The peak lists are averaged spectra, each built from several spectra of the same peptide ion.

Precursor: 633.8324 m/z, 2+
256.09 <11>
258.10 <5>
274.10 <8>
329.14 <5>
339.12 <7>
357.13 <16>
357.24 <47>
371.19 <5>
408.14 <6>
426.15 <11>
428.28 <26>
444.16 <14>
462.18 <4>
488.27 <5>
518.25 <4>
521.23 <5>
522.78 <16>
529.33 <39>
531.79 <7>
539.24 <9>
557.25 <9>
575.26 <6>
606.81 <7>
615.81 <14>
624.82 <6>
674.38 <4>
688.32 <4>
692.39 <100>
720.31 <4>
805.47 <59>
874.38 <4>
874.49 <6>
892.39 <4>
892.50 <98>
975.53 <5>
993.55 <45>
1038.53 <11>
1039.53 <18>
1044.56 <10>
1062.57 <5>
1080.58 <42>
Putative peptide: DASTSLYTAPLK (0.99)
PTMs: none
Calculated monoisotopic mass: 1265.6503 Da
Bond coverage: 8 of 11
Assigned peaks: y(6) = 692.39 | y(8) = 892.50 | y(7) = 805.47 | y(3) = 357.24 | y(9) = 993.55 | y(10) = 1080.58 | y(5) = 529.33 | y(4) = 428.28 | b(4)-18 = 357.13 | b(5)-18 = 444.16 | b(3)-18 = 256.09 | b(6)-18 = 557.25 | b(3) = 274.10 | y(10)-18^2+ = 531.79 | prec-18^2+ = 624.82 | y(8)-18 = 874.49 | b(6) = 575.26 | y(9)-18^2+ = 488.27 | y(9)-18 = 975.53 | y(10)-18 = 1062.57 | b(5) = 462.18 | y(6)-18 = 674.38 | b(7)-18 = 720.31 | b(9)-18 = 892.39

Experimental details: The origin of the sample is Zea mays. The experiment used CID for fragmentation.